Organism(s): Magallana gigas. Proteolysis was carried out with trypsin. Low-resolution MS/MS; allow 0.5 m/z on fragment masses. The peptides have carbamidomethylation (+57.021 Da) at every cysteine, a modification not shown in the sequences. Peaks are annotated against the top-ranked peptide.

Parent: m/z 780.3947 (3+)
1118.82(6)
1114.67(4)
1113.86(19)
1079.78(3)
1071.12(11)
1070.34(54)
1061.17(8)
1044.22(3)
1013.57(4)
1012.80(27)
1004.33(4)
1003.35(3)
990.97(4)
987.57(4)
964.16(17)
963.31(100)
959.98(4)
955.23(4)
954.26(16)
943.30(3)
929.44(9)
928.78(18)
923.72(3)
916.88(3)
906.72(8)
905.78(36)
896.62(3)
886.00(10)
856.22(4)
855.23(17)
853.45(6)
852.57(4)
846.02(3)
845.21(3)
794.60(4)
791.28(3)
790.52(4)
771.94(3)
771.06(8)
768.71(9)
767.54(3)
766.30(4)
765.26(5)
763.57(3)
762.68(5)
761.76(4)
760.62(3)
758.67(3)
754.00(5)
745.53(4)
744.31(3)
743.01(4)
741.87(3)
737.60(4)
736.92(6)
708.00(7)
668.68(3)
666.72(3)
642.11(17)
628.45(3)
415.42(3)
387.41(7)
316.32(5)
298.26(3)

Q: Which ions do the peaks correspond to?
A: y7 = 794.60, y14^2+ = 790.52, y15^2+ = 855.23, y16^2+ = 905.78, y17^2+ = 963.31, y18^2+ = 1012.80, y19^2+ = 1070.34, y20^2+ = 1113.86, b9 = 1004.33, y17-H2O^2+ = 954.26, y19-H2O^2+ = 1061.17

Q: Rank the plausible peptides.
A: LSDVDTEEDLSVLEGALQIHR (99%)